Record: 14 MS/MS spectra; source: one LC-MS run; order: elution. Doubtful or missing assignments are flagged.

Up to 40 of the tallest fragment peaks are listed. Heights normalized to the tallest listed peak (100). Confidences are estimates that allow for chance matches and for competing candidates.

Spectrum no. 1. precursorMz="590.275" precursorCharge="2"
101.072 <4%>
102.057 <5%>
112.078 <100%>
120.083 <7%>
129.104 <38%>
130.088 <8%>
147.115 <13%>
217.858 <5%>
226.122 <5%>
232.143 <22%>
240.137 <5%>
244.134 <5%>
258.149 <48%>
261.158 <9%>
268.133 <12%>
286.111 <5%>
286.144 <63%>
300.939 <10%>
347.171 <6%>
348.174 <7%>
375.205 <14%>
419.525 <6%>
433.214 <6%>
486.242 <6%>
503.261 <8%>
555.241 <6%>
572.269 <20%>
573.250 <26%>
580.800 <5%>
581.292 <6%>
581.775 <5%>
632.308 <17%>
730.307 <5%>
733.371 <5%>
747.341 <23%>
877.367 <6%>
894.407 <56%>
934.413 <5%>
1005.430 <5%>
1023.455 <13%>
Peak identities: y1 at 147.12; y2 at 261.16; y3 at 375.21; y4 at 503.26; y5 at 632.31; y6 at 747.34; y7 at 894.41; y8 at 1023.46; b2 at 286.14; b3 at 433.21; y1-17 at 130.09; y2-17 at 244.13; y4-17 at 486.24; y6-17 at 730.31; y7-17 at 877.37; y8-18 at 1005.43; b2-18 at 268.13; a1 at 129.10; a2 at 258.15; Imm-Q at 101.07; Imm-E at 102.06; Imm-F at 120.08
Putative peptide: (+27.99)-KEFDEQNNK [85%]
Formula: C49H74N14O20 | Theoretical neutral mass: 1178.5204 Da | Matched intensity: 60% | Bond coverage: 8 of 8 | Precursor neutral mass: 1178.535 Da

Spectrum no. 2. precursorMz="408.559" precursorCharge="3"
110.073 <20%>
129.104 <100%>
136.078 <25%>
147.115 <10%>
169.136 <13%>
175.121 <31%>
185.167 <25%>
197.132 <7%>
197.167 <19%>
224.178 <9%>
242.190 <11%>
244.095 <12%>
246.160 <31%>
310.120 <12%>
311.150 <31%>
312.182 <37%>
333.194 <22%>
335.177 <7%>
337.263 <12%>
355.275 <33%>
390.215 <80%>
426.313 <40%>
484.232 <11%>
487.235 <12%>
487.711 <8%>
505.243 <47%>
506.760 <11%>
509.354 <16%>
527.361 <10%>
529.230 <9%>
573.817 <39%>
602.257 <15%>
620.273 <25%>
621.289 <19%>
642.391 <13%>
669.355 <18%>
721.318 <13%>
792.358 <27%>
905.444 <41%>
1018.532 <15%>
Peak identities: -
Putative peptide: not identified
Precursor neutral mass: 1222.655 Da

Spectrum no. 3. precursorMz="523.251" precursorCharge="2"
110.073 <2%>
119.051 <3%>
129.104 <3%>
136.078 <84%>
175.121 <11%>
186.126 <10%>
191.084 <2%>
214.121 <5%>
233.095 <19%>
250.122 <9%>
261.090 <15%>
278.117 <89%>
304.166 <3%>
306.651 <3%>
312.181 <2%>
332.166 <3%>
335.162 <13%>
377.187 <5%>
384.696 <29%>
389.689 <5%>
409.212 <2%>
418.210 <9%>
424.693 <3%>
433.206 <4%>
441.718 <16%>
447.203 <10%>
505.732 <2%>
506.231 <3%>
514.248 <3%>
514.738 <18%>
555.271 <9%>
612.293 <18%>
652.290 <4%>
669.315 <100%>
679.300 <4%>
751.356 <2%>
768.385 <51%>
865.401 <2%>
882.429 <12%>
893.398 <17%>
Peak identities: y1 at 175.12; y2 at 304.17; y3 at 418.21; y4 at 555.27; y5 at 612.29; y5^2 at 306.65; y6 at 669.32; y6^2 at 335.16; y7 at 768.39; y7^2 at 384.70; y8 at 882.43; y8^2 at 441.72; b2 at 278.12; b3 at 377.19; y6-17 at 652.29; y7-17 at 751.36; y8-17 at 865.40; y8-17^2 at 433.21; b2-17 at 261.09; a2 at 250.12; precursor-18^2 at 514.25; precursor-17^2 at 514.74; NV-28 internal at 186.13; NV internal at 214.12; Imm-H at 110.07; Imm-Y at 136.08
Putative peptide: YNVGGHNER [99%]
Formula: C43H64N16O15 | Theoretical neutral mass: 1044.4737 Da | Matched intensity: 87% | Bond coverage: 8 of 8 | Precursor neutral mass: 1044.487 Da

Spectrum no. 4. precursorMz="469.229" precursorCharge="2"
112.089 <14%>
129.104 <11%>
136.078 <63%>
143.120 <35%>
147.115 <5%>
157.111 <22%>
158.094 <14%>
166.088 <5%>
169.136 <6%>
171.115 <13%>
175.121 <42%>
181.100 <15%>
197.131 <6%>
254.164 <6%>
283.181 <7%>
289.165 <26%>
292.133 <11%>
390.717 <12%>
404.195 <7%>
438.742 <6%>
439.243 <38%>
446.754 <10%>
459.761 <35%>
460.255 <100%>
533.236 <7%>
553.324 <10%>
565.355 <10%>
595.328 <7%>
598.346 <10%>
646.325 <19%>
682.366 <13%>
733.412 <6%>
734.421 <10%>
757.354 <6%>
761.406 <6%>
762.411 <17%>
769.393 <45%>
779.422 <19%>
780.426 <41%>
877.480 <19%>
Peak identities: y1 at 175.12; y2 at 289.17; y3 at 404.20; y4 at 533.24; y5 at 646.33; b2 at 292.13; y1-18 at 157.11; y1-17 at 158.09; y6-17 at 757.35; Imm-R-17 at 112.09; Imm-Y at 136.08
Putative peptide: YQLEN(+0.98)NR [80%]; alternatively YQLENN(+0.98)R [15%]
Protein match: Glucose-6-phosphate 1-dehydrogenase (zwf, A0AAW8R9P3) | Precursor neutral mass: 936.443 Da

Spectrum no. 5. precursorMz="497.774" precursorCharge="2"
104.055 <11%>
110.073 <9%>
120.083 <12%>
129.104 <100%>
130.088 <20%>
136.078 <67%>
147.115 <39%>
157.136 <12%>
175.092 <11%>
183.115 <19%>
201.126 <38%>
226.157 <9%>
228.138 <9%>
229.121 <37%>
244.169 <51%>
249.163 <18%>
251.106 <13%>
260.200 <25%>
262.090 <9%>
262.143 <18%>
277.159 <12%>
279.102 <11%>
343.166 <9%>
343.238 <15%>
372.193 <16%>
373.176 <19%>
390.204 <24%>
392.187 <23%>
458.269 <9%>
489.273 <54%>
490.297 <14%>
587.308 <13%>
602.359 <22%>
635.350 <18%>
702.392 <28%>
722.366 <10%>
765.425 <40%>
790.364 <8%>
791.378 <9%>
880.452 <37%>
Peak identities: y1 at 147.12; y2 at 262.14; y3 at 390.20; y4 at 489.27; y5 at 602.36; y6 at 765.43; y7 at 880.45; b2 at 229.12; b3 at 392.19; y1-18 at 129.10; y1-17 at 130.09; y3-18 at 372.19; y3-17 at 373.18; a2 at 201.13; VQ internal at 228.14; YI-28 internal at 249.16; DY-28 internal at 251.11; YI internal at 277.16; DY internal at 279.10; VQD internal at 343.17; Imm-Y at 136.08
Putative peptide: IDYIVQDK as its M+1 isotope [99%]
Formula: C45H72N10O15 | Theoretical neutral mass: 992.5179 Da | Matched intensity: 68% | Bond coverage: 7 of 7 | Protein match: ATP-dependent protease ATPase subunit HslU (hslU, A0AAW8RD43) | Precursor neutral mass: 993.533 Da (M+1 peak)

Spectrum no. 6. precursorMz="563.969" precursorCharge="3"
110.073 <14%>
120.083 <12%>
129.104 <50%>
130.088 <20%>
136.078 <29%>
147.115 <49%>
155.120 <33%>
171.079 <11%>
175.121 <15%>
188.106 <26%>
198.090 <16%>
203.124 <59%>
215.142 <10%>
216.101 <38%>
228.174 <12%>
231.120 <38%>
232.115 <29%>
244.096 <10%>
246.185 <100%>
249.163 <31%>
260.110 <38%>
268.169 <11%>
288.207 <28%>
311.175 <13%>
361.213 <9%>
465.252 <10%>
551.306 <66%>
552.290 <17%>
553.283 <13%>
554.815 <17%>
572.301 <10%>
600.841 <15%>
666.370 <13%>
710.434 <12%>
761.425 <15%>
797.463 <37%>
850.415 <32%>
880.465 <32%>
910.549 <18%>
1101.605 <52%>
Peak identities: y1 at 175.12; y6 at 761.43; y10 at 1101.61; y10^2 at 551.31; y11^2 at 600.84; b2 at 231.12; a2 at 203.12
Putative peptide: VMVC(+57.02)VPSGVTEVEKR [90%]
Formula: C71H124N20O23S2 | Theoretical neutral mass: 1688.8590 Da | Matched intensity: 24% | Bond coverage: 5 of 14 | Precursor neutral mass: 1688.885 Da

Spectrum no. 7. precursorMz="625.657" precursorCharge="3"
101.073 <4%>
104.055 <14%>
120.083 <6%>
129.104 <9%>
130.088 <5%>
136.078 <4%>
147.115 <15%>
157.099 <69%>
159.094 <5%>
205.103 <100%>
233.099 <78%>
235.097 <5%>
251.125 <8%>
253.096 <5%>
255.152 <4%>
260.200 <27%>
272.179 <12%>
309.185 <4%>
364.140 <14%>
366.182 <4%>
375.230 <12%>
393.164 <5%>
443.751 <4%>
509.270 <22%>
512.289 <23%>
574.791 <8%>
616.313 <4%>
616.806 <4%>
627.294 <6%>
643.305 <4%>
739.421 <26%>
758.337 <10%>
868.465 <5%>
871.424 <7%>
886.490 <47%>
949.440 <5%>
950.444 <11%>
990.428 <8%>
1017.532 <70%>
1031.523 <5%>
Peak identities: y1 at 147.12; y8 at 868.47; y9 at 1031.52; y1-17 at 130.09; Imm-M at 104.06; Imm-Y at 136.08
Putative peptide: MQTADVVVYN(+0.98)GLHLEGK [35%]; alternatively AEQEDC(+57.02)INIGNVKGISK [5%]
Precursor neutral mass: 1873.949 Da

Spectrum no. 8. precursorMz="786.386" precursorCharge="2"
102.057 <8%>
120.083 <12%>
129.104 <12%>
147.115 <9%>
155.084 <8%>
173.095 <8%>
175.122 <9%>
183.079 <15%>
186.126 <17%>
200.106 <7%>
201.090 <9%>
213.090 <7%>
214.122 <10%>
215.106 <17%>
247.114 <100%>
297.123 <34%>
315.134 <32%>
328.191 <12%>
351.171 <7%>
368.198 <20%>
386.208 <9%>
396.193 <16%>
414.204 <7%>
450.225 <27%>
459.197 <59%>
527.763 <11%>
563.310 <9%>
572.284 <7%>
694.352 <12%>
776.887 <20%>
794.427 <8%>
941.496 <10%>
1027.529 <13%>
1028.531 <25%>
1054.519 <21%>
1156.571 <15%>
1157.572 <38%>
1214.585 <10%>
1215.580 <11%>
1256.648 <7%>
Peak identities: y1 at 147.12; y4 at 450.23; y5 at 563.31; y6 at 694.35; y9 at 1027.53; y10 at 1156.57; b2 at 201.09; b3 at 315.13; b4 at 414.20; y1-18 at 129.10; b2-18 at 183.08; b3-18 at 297.12; b4-18 at 396.19; a1 at 102.06; a2 at 173.10; a4 at 386.21; Imm-F at 120.08; y9+i at 1028.53; y10+i at 1157.57
Putative peptide: EANVESFVMISTDK as its M+2 isotope [99%]
Formula: C67H108N16O25S | Theoretical neutral mass: 1568.7392 Da | Matched intensity: 45% | Bond coverage: 8 of 13 | Protein match: Polysaccharide biosynthesis protein (CKN69_01930, A0A2R7ZYX8) | Precursor neutral mass: 1570.757 Da (M+2 peak)

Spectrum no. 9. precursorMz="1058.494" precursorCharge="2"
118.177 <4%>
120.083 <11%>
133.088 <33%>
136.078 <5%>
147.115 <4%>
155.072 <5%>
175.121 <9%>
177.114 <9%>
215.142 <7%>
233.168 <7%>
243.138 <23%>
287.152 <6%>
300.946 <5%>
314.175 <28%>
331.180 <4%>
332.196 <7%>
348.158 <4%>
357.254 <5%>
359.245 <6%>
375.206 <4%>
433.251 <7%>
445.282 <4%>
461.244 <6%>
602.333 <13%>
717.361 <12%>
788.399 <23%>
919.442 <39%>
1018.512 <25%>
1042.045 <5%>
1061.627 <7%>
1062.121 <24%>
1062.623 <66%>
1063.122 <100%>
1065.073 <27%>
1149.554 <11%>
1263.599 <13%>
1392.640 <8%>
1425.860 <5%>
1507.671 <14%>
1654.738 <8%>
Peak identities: y1 at 175.12; y3 at 359.25; y5 at 602.33; y6 at 717.36; y7 at 788.40; y8 at 919.44; y9 at 1018.51; y10 at 1149.55; y11 at 1263.60; y12 at 1392.64; y13 at 1507.67; y14 at 1654.74; b2 at 243.14; b3 at 314.18; b4 at 461.24; a2 at 215.14; a4 at 433.25; EAF internal at 348.16; Imm-F at 120.08
Putative peptide: IEAFFDENMVMADNEAIR as its M+1 isotope [99%]
Formula: C91H139N23O31S2 | Theoretical neutral mass: 2113.9449 Da | Matched intensity: 44% | Bond coverage: 14 of 17 | Protein match: Glycine--tRNA ligase beta subunit (glyS, A0AAW8RCC2) | Precursor neutral mass: 2114.973 Da (M+1 peak)

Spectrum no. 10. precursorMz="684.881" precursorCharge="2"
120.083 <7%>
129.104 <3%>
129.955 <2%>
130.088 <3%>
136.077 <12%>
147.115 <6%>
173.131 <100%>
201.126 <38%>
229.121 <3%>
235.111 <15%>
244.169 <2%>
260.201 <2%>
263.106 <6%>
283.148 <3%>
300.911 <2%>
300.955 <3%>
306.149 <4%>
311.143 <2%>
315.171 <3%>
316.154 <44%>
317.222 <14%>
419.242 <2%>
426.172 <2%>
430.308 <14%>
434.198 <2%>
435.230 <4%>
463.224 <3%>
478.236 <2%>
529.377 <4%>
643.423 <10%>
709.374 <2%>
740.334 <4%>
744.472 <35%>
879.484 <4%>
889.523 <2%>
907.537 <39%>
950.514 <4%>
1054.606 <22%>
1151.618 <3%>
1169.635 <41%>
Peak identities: y1 at 147.12; y6 at 709.37; y8 at 879.48; y9 at 950.51; b3 at 306.15; y1-18 at 129.10; y1-17 at 130.09; Imm-F at 120.08; Imm-Y at 136.08
Putative peptide: AAYLAGLATGFWK [75%]
Precursor neutral mass: 1367.747 Da

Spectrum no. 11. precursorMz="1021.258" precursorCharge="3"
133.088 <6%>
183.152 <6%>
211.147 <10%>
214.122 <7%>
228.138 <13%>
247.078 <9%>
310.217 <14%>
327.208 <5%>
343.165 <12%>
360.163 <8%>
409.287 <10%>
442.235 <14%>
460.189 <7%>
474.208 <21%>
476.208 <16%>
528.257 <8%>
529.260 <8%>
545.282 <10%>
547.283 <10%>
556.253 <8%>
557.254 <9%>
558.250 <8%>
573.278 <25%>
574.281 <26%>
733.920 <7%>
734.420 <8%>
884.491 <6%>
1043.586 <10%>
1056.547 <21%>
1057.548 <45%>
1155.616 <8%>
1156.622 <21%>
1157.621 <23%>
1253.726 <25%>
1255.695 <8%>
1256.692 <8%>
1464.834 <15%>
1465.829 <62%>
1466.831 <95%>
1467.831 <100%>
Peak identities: -
Putative peptide: unknown
Precursor neutral mass: 3060.752 Da

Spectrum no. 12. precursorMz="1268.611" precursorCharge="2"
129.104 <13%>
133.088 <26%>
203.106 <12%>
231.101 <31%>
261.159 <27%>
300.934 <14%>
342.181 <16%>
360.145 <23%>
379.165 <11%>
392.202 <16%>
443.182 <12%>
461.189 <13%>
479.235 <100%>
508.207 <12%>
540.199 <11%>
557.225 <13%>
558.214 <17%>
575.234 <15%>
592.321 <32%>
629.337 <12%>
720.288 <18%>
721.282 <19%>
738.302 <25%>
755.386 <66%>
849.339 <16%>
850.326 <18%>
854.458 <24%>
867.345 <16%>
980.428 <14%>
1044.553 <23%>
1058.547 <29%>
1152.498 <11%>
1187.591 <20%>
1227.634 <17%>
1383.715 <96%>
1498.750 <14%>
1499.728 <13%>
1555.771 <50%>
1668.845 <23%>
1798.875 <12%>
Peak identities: y2 at 261.16; y3 at 392.20; y4 at 479.24; y5 at 592.32; y6 at 755.39; y7 at 854.46; y9 at 1058.55; y10 at 1187.59; y12 at 1383.72; y13 at 1498.75; y14 at 1555.77; y15 at 1668.85; b2 at 231.10; b3 at 360.15; b4 at 461.19; b5 at 575.23; b6 at 738.30; b7 at 867.35; b8 at 980.43; b10 at 1152.50; y1-18 at 129.10; b4-18 at 443.18; b5-18 at 557.23; b5-17 at 558.21; b6-18 at 720.29; b6-17 at 721.28; b7-18 at 849.34; b7-17 at 850.33; a2 at 203.11; TNY internal at 379.17; ETNY internal at 508.21; PVEGFV internal at 629.34
Putative peptide: TEETNYELGDPVEGFVYISMNK as its M+1 isotope [99%]
Formula: C112H167N25O40S | Theoretical neutral mass: 2534.1523 Da | Matched intensity: 86% | Bond coverage: 17 of 21 | Precursor neutral mass: 2535.207 Da (M+1 peak)

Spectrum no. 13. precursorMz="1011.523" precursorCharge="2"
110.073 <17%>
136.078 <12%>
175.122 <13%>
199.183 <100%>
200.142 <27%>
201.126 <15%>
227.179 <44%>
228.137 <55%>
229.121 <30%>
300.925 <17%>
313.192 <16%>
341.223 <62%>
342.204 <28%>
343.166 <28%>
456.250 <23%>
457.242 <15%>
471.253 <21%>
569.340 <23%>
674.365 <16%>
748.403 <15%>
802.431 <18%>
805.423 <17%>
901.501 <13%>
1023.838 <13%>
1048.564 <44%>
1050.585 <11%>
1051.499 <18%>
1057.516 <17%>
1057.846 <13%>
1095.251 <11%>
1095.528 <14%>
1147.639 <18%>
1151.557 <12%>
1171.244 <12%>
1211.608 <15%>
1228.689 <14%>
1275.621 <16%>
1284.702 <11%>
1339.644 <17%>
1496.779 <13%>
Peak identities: y1 at 175.12; b2 at 229.12; b3 at 342.20; b4 at 471.25; y3-18 at 343.17; a2 at 201.13; Imm-Y at 136.08
Putative peptide: DIIEIVSTVELNN(+0.98)YGEGR [15%]; alternatively DIIEIVSTVELN(+0.98)NYGEGR [15%]
Precursor neutral mass: 2021.031 Da

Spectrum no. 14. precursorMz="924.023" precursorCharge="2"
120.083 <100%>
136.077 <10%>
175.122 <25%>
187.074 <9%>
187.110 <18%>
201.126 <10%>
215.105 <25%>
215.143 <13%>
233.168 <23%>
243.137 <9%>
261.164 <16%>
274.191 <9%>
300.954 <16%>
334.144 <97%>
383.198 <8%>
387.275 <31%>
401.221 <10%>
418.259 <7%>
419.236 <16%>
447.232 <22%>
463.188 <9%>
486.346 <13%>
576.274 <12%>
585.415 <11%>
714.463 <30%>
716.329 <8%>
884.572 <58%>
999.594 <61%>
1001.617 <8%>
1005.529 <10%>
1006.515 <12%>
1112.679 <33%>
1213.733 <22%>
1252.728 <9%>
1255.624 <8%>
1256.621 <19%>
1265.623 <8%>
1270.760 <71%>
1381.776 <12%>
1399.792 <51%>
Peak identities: y1 at 175.12; y2 at 274.19; y3 at 387.28; y4 at 486.35; y5 at 585.42; y6 at 714.46; y8 at 884.57; y9 at 999.59; y10 at 1112.68; y11 at 1213.73; y12 at 1270.76; y13 at 1399.79; b2 at 187.07; b3 at 334.14; b4 at 447.23; b5 at 576.27; y12-18 at 1252.73; y13-18 at 1381.78; b7-18 at 716.33; a4 at 419.24; TL internal at 215.14; FI-28 internal at 233.17; IE internal at 243.14; FI internal at 261.16; Imm-F at 120.08
Putative peptide: ADFIEGTLDGIEVVLVR as its M+1 isotope [90%]
Formula: C83H136N20O27 | Theoretical neutral mass: 1844.9884 Da | Matched intensity: 81% | Bond coverage: 14 of 16 | Protein match: 5'-methylthioadenosine/S-adenosylhomocysteine nucleosidase (mtnN, A0AAW8RAX1) | Precursor neutral mass: 1846.031 Da (M+1 peak)

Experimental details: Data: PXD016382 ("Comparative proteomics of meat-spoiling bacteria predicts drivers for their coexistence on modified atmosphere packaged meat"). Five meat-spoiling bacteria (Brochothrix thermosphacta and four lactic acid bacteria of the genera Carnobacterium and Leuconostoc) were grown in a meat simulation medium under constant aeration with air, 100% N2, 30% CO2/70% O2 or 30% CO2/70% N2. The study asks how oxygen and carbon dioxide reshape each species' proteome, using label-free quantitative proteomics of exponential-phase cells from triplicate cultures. The sample: material: bacterial cells; medium: meat simulation medium; time: exponential growth phase. Digested with trypsin. The measurements used Q Exactive HF-X as the mass spectrometer and HCD for fragmentation.